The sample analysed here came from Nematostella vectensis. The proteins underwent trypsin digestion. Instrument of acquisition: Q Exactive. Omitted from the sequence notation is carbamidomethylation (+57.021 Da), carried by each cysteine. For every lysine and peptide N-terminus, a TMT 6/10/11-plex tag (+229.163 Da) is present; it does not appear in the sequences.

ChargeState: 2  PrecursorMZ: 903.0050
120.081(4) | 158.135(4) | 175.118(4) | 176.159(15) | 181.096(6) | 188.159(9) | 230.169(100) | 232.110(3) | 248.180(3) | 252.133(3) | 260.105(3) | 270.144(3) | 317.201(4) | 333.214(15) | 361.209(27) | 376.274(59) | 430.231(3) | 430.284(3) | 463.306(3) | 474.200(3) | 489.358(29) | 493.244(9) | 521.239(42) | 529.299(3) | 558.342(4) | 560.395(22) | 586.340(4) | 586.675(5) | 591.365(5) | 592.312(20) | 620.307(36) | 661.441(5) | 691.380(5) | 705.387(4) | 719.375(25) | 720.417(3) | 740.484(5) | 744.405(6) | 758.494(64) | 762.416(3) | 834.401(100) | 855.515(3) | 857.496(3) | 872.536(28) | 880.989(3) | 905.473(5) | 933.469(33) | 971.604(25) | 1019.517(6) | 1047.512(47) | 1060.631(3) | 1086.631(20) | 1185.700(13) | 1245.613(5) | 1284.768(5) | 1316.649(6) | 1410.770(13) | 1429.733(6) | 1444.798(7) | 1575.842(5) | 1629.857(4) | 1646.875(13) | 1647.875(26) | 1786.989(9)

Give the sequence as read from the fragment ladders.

For the precursor at m/z 903.0050 in charge state 2+, the neutral mass is 1803.995 Da.

Reading the y ions from the C-terminus, with water plus a proton (19.018) as the start:
y1 376.274: +357.256 = K(+229.16)
y2 489.358: +113.084 = L/I
y3 560.395: +71.037 = A
y4 661.441: +101.046 = T
y5 758.494: +97.053 = P
y6 872.536: +114.042 = N
y7 971.604: +99.068 = V
y8 1086.631: +115.027 = D
y9 1185.700: +99.069 = V
y10 1284.768: +99.068 = V
y11 1444.798: +160.030 = C(+57.02)
Beyond the last y ion, up to the whole peptide (MH+): 360.20 = M with the terminal +229.16

For the b series, read from the N-terminus and start from a proton (1.007):
b1 361.209: +360.202 = M with the terminal +229.16
b2 521.239: +160.030 = C(+57.02)
b3 620.307: +99.068 = V
b4 719.375: +99.068 = V
b5 834.401: +115.026 = D
b6 933.469: +99.068 = V
b7 1047.512: +114.043 = N
b9 1245.613: +198.101 = possibly P + T (order not shown)
b10 1316.649: +71.036 = A
b11 1429.733: +113.084 = L/I
End of the b ladder to MH+ - H2O: 357.26 = K(+229.16)

The spectrum matches MCVVDVNPTALK, whose calculated mass is 1803.999 Da. These steps cannot tell L from I.

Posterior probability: 99%
Annotated peaks: intact tag = 230.169, int(CV-28) = 232.110, int(PTA-18) = 252.133, int(CV) = 260.105, int(PTA) = 270.144, a(1) = 333.214, b(1) = 361.209, y(1) = 376.274, int(CVVD) = 474.200, y(2) = 489.358, a(2) = 493.244, b(2) = 521.239, y(3) = 560.395, a(3) = 592.312, b(3) = 620.307, y(4) = 661.441, a(4) = 691.380, b(4) = 719.375, y(5)-18 = 740.484, y(5) = 758.494, b(5) = 834.401, y(6)-17 = 855.515, y(6) = 872.536, a(6) = 905.473, b(6) = 933.469, y(7) = 971.604, a(7) = 1019.517, b(7) = 1047.512, y(8) = 1086.631, y(9) = 1185.700, b(9) = 1245.613, y(10) = 1284.768, b(10) = 1316.649, b(11) = 1429.733, y(11) = 1444.798